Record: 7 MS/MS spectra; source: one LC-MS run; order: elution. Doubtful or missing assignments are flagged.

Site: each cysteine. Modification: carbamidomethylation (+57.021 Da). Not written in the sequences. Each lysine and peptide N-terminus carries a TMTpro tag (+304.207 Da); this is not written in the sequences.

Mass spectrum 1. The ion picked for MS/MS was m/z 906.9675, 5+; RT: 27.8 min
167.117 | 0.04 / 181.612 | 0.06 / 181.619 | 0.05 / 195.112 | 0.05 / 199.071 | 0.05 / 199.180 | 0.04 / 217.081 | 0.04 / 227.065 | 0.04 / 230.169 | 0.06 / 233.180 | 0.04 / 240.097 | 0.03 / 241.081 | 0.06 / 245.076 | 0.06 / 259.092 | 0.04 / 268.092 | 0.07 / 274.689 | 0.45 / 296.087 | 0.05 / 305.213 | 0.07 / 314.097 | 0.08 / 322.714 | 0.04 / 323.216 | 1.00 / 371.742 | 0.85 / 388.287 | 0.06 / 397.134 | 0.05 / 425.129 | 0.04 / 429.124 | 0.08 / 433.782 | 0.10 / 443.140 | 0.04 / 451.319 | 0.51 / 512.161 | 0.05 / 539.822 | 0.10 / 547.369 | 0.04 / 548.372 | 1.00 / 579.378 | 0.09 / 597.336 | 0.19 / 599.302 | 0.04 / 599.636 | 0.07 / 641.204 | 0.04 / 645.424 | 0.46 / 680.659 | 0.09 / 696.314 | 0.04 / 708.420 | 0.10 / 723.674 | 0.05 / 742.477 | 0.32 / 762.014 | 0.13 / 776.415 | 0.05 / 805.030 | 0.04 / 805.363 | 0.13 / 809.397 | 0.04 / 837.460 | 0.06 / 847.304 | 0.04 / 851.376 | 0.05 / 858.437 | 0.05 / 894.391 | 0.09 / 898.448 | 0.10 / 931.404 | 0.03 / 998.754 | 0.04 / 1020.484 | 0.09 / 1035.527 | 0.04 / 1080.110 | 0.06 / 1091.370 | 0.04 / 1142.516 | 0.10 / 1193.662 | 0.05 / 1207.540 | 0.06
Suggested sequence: KEPDDSRDEDEDEDES[Phospho]S[Phospho]EEDS[Phospho]EDEEPPPK, 75%
Annotation: 323.216 (y3++); 548.372 (y2); 371.742 (y4++); 451.319 (y1); 645.424 (y3); 274.689 (y2++); 742.477 (y4); 597.336 (b5++); 762.014 (b14+++); 898.448 (b10++); 433.782 (b2++); 539.822 (b4++); 1142.516 (b14++); 680.659 (b12+++); 1020.484 (b12++); 305.213 (cleaved tag); 599.636 (b10+++ iso1); 245.076 (internal DE); 241.081 (internal EE-H2O); 195.112 (internal PP); 776.415 (b8++); 1193.662 (b5); 723.674 (b13+++); 167.117 (internal PP-CO); 599.302 (b10+++); 217.081 (internal DE-CO); 227.065 (internal DE-H2O); 805.030 (b15+++); 259.092 (internal EE)

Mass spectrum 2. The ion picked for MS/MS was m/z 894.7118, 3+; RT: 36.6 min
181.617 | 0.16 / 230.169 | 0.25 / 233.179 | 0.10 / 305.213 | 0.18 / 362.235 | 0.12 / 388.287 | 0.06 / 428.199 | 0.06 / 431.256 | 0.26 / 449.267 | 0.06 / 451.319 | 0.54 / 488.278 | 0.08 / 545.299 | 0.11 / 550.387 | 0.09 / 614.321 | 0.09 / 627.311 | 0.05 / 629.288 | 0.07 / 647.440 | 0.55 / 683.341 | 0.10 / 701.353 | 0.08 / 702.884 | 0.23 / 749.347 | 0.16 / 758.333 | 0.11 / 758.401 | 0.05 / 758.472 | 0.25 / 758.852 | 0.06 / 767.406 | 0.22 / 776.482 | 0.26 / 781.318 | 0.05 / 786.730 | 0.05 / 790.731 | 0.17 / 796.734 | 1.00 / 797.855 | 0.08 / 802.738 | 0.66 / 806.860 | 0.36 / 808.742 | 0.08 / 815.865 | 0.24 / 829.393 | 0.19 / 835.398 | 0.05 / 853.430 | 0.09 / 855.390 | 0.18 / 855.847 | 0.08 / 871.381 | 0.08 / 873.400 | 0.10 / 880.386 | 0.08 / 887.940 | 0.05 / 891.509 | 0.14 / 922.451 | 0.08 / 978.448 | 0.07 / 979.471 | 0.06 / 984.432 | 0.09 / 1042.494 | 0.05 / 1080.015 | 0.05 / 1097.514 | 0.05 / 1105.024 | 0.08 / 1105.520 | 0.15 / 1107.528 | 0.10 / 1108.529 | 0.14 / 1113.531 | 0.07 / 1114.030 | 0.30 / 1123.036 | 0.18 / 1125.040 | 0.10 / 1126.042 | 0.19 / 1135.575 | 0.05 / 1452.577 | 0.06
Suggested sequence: GS[Phospho]GGS[Phospho]S[Phospho]GDELREDDEPVK, 90%
Annotation: 647.440 (y3); 451.319 (y1); 776.482 (y4); 431.256 (b2-H3PO4); 758.472 (y4-H2O); 702.884 (y9++); 767.406 (y10++); 305.213 (cleaved tag); 891.509 (y5); 362.235 (b1); 545.299 (b4-H3PO4); 853.430 (y12++); 550.387 (y2); 488.278 (b3-H3PO4); 758.401 (y10-H2O++); 887.940 (y13-H3PO4++); 1135.575 (y7)

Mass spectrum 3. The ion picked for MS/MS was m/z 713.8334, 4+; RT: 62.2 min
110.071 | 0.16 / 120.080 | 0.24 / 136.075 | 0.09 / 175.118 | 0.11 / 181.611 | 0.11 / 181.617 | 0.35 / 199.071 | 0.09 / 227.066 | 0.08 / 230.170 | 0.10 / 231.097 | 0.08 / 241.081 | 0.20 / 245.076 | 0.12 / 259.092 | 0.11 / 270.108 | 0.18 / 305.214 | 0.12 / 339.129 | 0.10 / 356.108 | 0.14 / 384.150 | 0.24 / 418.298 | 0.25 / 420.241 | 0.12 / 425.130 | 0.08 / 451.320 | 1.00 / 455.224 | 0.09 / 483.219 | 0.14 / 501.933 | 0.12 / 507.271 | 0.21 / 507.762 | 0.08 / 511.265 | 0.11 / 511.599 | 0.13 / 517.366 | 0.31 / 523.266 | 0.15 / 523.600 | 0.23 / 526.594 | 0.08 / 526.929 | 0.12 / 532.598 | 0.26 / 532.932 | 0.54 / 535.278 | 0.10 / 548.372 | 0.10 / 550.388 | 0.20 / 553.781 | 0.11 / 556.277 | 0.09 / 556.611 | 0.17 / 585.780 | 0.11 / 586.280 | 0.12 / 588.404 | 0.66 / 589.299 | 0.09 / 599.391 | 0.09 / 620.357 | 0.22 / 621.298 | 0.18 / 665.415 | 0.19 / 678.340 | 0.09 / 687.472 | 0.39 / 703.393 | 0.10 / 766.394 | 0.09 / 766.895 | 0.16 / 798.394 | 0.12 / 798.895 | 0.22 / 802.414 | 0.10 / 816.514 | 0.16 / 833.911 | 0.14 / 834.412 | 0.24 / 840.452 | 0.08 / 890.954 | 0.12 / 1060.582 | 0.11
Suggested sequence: LVAVEEDAES[Phospho]EDEEEEDVK, 99%
Annotation: 451.320 (y1); 588.404 (b3); 687.472 (b4); 517.366 (b2); 418.298 (b1); 550.388 (y2); 665.415 (y3); 816.514 (b5); 305.214 (cleaved tag); 1060.582 (b7)

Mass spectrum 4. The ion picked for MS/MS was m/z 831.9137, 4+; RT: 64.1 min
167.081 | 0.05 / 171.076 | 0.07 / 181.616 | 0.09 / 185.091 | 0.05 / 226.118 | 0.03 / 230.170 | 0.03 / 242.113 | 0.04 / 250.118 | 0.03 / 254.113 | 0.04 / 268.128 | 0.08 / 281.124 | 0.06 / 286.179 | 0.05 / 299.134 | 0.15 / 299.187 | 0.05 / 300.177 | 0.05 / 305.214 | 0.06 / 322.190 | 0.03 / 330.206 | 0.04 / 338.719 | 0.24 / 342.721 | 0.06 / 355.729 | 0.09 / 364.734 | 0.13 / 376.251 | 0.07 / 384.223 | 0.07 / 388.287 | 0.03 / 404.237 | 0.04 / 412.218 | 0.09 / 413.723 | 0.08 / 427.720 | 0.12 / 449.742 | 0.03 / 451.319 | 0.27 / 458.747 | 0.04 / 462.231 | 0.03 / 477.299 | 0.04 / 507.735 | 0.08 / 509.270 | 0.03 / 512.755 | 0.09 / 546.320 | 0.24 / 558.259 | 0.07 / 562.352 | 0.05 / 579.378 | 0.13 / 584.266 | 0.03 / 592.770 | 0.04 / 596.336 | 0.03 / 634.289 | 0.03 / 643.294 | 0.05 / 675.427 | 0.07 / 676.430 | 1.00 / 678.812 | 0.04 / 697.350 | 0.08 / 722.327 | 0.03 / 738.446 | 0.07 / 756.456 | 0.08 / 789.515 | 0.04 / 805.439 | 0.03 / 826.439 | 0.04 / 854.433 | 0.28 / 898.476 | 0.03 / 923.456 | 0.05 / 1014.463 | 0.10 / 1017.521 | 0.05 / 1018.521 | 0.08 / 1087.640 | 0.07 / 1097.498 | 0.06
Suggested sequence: ATS[Phospho]PLCTSTASMVSSSPSTPSNIPQK, 90%
Annotation: 676.430 (y3); 854.433 (b5); 451.319 (y1); 338.719 (y3++); 546.320 (b3-H3PO4); 299.134 (internal PSN); 579.378 (y2); 1014.463 (b6); 412.218 (internal PSNI); 756.456 (b5-H3PO4); 1087.640 (y7); 376.251 (b1); 281.124 (internal PSN-H2O); 1097.498 (b7-H2O); 305.214 (cleaved tag); 185.091 (internal SP); 167.081 (internal SP-H2O); 562.352 (y2-NH3); 826.439 (a5); 330.206 (y3-NH3++); 477.299 (b2); 789.515 (y4); 509.270 (internal PSNIP); 584.266 (internal PSTPSN); 226.118 (internal PQ)

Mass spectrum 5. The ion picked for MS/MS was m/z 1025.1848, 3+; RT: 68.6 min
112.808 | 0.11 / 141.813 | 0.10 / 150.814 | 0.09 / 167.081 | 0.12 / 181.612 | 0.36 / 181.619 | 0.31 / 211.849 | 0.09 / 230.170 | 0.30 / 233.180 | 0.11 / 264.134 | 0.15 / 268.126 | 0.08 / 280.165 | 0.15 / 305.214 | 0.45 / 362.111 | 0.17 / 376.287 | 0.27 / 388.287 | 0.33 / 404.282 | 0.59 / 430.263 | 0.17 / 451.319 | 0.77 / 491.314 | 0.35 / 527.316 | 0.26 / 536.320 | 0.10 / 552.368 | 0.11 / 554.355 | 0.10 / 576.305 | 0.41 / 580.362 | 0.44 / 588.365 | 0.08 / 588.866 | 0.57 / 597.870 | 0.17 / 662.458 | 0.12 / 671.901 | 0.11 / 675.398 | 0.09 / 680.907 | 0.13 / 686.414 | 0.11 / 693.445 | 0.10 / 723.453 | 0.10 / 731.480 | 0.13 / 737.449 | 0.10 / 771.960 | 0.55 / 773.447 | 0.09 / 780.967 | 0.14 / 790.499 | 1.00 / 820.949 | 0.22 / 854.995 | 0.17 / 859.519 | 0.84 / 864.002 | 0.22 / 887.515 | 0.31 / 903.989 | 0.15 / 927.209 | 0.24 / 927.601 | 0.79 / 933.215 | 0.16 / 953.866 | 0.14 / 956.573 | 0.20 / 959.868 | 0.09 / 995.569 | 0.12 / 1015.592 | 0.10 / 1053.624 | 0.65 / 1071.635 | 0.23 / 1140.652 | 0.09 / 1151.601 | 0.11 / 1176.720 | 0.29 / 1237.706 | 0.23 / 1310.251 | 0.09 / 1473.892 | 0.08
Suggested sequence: VSPSKS[Phospho]PSLS[Phospho]PSPPS[Phospho]PLEK, 85%; else VSPSKSPS[Phospho]LS[Phospho]PSPPS[Phospho]PLEK, 10%
Annotation (first sequence): 790.499 (y4); 859.519 (y5-H3PO4); 451.319 (y1); 1053.624 (y7-H3PO4); 404.282 (b1); 588.866 (b6-H3PO4++); 305.214 (cleaved tag); 580.362 (y2); 576.305 (y7++); 491.314 (b2); 1176.720 (b6-H3PO4); 376.287 (a1); 527.316 (y7-H3PO4++); 1237.706 (y9-H3PO4); 820.949 (b10-H3PO4++); 956.573 (y6-H3PO4); 362.111 (internal PPS[Phospho]); 430.263 (y5-H3PO4++); 680.907 (b8-H3PO4++); 1151.601 (y7); 737.449 (b9-H3PO4++); 693.445 (y3); 554.355 (b5++); 1140.652 (y8-H3PO4); 675.398 (b4); 1473.892 (b9-H3PO4); 588.365 (b3)

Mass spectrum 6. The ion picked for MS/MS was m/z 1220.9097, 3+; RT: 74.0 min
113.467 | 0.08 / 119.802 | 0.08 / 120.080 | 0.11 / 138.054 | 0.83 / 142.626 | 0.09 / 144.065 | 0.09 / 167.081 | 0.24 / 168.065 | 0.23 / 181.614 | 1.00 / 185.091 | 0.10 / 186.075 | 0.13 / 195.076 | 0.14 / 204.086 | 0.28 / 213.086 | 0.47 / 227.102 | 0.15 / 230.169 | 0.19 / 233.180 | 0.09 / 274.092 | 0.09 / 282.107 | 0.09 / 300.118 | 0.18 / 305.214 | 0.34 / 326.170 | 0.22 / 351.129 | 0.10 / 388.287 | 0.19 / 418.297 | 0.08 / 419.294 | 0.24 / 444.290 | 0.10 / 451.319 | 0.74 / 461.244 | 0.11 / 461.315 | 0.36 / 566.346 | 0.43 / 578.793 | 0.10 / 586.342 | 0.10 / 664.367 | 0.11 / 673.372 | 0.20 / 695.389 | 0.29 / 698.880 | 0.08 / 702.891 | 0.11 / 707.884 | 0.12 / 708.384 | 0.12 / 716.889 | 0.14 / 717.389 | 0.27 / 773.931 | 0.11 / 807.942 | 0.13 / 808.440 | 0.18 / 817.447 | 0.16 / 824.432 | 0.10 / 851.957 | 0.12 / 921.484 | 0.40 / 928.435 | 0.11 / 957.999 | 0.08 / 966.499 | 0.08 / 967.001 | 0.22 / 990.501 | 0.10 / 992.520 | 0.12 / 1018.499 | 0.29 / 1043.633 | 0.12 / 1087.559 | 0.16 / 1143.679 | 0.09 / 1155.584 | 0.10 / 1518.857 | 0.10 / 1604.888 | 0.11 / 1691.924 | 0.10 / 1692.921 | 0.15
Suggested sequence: RPPSQSLTSSSLSSPDIFDS[Phospho]PS[Phospho]PEEDK with an M+2 precursor, 60%; else RPPSQSLTSSSLS[Phospho]SPDIFDSPS[Phospho]PEEDK with an M+2 precursor, 10%; else RPPSQSLTSS[Phospho]SLSSPDIFDSPS[Phospho]PEEDK with an M+2 precursor, 5%; else RPPSQSLTSSS[Phospho]LSSPDIFDSPS[Phospho]PEEDK with an M+2 precursor, 5%
Annotation (first sequence): 451.319 (y1); 566.346 (y2); 921.484 (y5); 461.315 (b1); 305.214 (cleaved tag); 695.389 (y3); 717.389 (b11++ iso1); 326.170 (internal PDI); 967.001 (b16++ iso1); 673.372 (b10++); 300.118 (internal SPD); 808.440 (b13-NH3++); 1087.559 (y7-H3PO4); 716.889 (b11++); 807.942 (b13-H2O++); 707.884 (b11-H2O++); 708.384 (b11-H2O++ iso1); 851.957 (b14-NH3++); 461.244 (y5++); 664.367 (b10-H2O++); 120.080 (imm F); 586.342 (b8++); 990.501 (y6-H3PO4); 824.432 (y4); 282.107 (internal SPD-H2O); 966.499 (b16++)

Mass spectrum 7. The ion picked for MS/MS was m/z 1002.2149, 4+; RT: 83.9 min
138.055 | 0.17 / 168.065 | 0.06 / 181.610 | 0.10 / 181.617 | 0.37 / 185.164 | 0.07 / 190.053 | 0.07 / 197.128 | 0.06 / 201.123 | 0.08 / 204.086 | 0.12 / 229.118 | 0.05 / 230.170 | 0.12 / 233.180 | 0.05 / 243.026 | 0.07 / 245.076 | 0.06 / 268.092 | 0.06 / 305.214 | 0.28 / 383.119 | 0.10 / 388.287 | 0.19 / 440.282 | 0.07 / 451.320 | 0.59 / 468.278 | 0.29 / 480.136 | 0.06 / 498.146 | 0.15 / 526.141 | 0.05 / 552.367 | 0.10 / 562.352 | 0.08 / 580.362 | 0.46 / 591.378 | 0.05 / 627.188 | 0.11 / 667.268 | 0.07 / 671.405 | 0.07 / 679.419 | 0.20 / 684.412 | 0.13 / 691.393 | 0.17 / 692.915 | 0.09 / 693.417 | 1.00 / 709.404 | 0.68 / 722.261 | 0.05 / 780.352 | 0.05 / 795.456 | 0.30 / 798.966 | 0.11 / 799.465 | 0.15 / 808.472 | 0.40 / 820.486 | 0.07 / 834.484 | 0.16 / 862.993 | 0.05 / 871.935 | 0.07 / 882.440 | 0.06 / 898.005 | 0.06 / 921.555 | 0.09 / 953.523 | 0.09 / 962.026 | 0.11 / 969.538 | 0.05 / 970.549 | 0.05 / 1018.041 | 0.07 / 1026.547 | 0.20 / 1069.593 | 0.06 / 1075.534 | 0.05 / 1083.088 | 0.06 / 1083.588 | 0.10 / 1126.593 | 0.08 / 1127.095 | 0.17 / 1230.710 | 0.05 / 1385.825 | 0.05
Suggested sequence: YLVDGTKPNAGS[Phospho]EEIS[Phospho]S[Phospho]EDDELVEEK, 95%
Annotation: 693.417 (b7++); 709.404 (y3); 451.320 (y1); 580.362 (y2); 808.472 (y4); 795.456 (b4); 468.278 (b1); 305.214 (cleaved tag); 1026.547 (b14-H3PO4++); 691.393 (y3-H2O); 834.484 (b10++); 799.465 (b9++ iso1); 684.412 (b7-H2O++); 798.966 (b9++); 962.026 (b13-H3PO4++); 1083.588 (b15-H3PO4++ iso1); 953.523 (b6); 921.555 (y5); 562.352 (y2-H2O); 201.123 (internal VE-CO); 440.282 (a1); 245.076 (internal ED); 1083.088 (b15-H3PO4++); 591.378 (internal GTK); 1385.825 (b7); 1075.534 (b14++); 862.993 (b11++); 229.118 (internal VE)

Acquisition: In terms of species, the sample is from Homo sapiens. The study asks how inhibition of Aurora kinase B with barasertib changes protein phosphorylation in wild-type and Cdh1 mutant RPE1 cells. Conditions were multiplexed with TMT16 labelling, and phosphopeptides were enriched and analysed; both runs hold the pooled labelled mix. Sample conditions: strain: RPE1; material: cells; tmt mix: wild type and Cdh1 mutant, barasertib and untreated. Cleavage enzyme: trypsin. Instrument = Orbitrap Eclipse; fragmentation = HCD.